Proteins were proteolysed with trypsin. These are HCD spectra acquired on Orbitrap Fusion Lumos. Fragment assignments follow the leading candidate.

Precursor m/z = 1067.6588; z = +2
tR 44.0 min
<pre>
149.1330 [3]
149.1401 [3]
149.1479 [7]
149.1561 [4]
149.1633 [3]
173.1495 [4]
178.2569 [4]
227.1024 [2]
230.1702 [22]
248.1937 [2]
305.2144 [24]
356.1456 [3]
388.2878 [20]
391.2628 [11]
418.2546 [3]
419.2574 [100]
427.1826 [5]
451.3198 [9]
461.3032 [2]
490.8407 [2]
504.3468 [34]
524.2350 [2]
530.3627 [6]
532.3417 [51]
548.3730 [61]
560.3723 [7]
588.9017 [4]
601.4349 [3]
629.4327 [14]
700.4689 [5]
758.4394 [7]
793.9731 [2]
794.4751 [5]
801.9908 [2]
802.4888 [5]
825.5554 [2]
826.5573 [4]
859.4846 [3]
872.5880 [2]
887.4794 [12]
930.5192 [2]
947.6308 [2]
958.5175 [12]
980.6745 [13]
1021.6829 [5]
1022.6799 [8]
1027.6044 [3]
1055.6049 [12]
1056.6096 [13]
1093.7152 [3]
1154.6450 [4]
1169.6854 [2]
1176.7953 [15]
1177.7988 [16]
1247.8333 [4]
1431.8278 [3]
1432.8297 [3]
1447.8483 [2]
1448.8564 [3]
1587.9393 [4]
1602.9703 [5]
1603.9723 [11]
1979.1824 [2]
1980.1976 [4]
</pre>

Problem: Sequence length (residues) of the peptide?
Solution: Length: 11 residues.

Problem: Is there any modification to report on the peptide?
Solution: Yes, it is modified: a TMTpro tag on the N-terminus, a TMTpro tag on K9 and a TMTpro tag on K11.

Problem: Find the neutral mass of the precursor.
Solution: Subtract 1.00728 from the m/z and multiply the result by 2: 2133.303 Da.

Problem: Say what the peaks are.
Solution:
451.3198 y_1 +K(+304.21)
548.3730 y_2 +P
980.6745 y_3 +K(+304.21)
1176.7953 y_5 +PV
588.9017 y_5^2
1247.8333 y_6 +A
1602.9703 y_9 +PEE
801.9908 y_9^2
419.2574 b_1 +(+304.21)-N
532.3417 b_2 +I
758.4394 b_4 +PE
887.4794 b_5 +E
958.5175 b_6 +A
1154.6450 b_8 +PV
793.9731 b_9^2 +K(+304.21)
530.3627 y_2-H2O
391.2628 a_1
504.3468 a_2
859.4846 a_5
930.5192 a_6
227.1024 PE internal
356.1456 PEE internal
427.1826 PEEA internal
524.2350 PEEAP internal
629.4327 PVK(+304.21) internal
700.4689 APVK(+304.21) internal
305.2144 cleaved tag
1177.7988 y_5+i

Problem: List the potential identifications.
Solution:
  (+304.21)-NIPEEAPVK(+304.21)PK(+304.21) (high)

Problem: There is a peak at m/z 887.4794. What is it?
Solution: That's b_5 at m/z 887.4794, in other words the first 5 residues (NIPEE), charge 1+.